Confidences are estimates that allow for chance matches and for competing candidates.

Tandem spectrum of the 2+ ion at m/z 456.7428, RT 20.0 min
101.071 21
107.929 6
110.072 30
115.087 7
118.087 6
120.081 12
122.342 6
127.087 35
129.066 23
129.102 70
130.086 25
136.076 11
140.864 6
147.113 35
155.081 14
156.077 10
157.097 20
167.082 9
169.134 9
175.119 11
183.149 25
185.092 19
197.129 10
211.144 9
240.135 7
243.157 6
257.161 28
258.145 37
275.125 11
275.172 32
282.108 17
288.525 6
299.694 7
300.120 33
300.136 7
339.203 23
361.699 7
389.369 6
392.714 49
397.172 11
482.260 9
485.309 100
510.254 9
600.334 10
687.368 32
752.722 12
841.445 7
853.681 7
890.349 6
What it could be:
1. AGPSDPIQK 0.99
Calculated monoisotopic mass: 911.4712 Da; Precursor mass error: -0.2 ppm; Bond coverage: 7 of 8; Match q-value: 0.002; Precursor neutral mass: 911.471 Da; Termini: one end was not made by the enzyme; Residues the ladder does not order: P6-I7
Identified fragments: a(2) at 101.07, internal GP-CO at 127.09, b(2) at 129.07, y(1)-H2O at 129.10, y(1)-NH3 at 130.09, y(1) at 147.11, internal GP at 155.08, internal PS-CO at 157.10, internal PS-H2O at 167.08, internal PI-CO at 183.15, internal PS at 185.09, internal PI at 211.14, y(4)²⁺ at 243.16, y(2)-H2O at 257.16, y(2)-NH3 at 258.15, y(2) at 275.17, internal PSD-H2O at 282.11, internal PSD at 300.12, internal PIQ at 339.20, y(7)²⁺ at 392.71, internal PSDP at 397.17, y(4) at 485.31, internal PSDPI at 510.25, y(5) at 600.33, y(6) at 687.37, y(8) at 841.45

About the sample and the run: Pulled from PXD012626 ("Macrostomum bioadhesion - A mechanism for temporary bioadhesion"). Source organism: Macrostomum lignano. Conditions of this sample: strain: DV1. The proteins had been digested by trypsin. Instrument: Q Exactive; fragmentation: HCD.